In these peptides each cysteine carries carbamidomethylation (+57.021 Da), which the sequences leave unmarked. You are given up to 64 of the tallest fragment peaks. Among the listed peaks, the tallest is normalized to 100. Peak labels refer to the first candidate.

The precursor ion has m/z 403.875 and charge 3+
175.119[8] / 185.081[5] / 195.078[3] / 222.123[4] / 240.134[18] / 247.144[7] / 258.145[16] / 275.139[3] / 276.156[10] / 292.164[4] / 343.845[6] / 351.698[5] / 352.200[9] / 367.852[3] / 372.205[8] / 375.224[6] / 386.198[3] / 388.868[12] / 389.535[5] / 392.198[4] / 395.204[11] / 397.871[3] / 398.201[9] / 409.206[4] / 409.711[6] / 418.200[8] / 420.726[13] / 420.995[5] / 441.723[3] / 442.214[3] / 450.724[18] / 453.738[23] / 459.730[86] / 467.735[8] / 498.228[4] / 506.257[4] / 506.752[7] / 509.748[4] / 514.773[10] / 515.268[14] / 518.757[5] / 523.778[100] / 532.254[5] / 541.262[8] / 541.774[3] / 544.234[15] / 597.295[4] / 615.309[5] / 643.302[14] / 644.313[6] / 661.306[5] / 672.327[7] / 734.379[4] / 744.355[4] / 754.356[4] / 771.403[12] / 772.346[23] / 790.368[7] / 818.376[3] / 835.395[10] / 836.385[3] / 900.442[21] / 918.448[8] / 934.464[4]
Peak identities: y2 (276.156), y3 (375.224), y6++ (395.204), y7 (918.448), y7++ (459.730), y8++ (523.778), b2 (292.164), b6 (835.395), b6++ (418.200), b7 (934.464), b7++ (467.735), b8++ (532.254), y2-H2O (258.145), y6-H2O (771.403), y6-H2O++ (386.198), y7-H2O (900.442), y7-H2O++ (450.724), y8-H2O++ (514.773), y8-NH3++ (515.268), b2-NH3 (275.139), b6-NH3 (818.376), precursor-H2O+++ (397.871), precursor-NH3+++ (398.201), internal-EREE (544.234)
Peptide: YKEREEVEK - firm, 99%
Modifications: none; Chemical formula: C52H84N14O19; Matched intensity: 59%; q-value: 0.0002; Protein: GMP synthase [glutamine-hydrolyzing] (guaA, O66601); Position in protein: 255-263; Protein's organism: Aquifex aeolicus

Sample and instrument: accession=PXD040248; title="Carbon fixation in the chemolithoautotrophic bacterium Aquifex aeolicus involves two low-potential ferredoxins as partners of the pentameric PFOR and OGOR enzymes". Source species: Aquifex aeolicus. Shotgun proteomic profiling of the chemolithoautotrophic hyperthermophile Aquifex aeolicus grown on hydrogen, thiosulfate and CO2, to check which carbon fixation enzymes (reverse TCA cycle, putative Wood-Ljungdahl-like pathway) are produced. These two runs are duplicate total-protein extracts prepared with the S-Trap method; there is no experimental contrast. Experimental condition: strain: VF5; material: cells; medium: SME mineral medium with H2/CO2 and thiosulfate; time: late exponential phase; extract: soluble fraction. Proteins were subjected to digestion with trypsin. Fragmentation by HCD; spectra measured on Q Exactive.